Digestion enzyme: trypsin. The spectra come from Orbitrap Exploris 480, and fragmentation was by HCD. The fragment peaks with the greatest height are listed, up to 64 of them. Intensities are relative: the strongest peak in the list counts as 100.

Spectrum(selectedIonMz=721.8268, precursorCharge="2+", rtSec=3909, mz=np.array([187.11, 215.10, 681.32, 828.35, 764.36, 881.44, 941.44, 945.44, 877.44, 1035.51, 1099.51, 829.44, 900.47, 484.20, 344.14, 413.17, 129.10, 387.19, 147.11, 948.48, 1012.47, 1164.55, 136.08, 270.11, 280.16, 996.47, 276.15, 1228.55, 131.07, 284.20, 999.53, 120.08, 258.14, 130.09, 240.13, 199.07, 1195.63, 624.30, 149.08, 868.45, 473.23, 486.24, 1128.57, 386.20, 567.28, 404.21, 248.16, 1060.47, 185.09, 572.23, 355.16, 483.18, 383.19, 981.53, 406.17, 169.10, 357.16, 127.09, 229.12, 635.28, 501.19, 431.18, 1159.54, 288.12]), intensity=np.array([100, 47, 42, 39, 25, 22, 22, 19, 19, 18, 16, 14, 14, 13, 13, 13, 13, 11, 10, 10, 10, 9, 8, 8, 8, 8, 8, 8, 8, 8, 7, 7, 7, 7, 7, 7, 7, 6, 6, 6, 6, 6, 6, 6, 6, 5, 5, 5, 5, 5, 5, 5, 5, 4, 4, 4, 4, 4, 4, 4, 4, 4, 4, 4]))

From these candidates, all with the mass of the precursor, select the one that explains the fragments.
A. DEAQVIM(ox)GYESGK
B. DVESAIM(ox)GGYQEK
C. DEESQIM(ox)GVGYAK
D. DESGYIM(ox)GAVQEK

DVESAIM(ox)GGYQEK, option B.

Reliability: 99%
What each peak is:
129.10 y1-H2O
130.09 y1-NH3
136.08 imm(Y)
147.11 y1
187.11 a2
215.10 b2
229.12 internal VE
258.14 y2-H2O
270.11 internal ESA-H2O
276.15 y2
288.12 internal ESA
344.14 b3
386.20 y3-H2O
387.19 y3-NH3
404.21 y3
406.17 y7-NH3^2
413.17 b4-H2O
431.18 b4
484.20 b5-H2O
567.28 y4
624.30 y5
681.32 y6
764.36 y7-CH4SO
828.35 y7
877.44 y8-CH4SO
941.44 y8
948.48 y9-CH4SO
1012.47 y9
1035.51 y10-CH4SO
1099.51 y10
1164.55 y11-CH4SO
1228.55 y11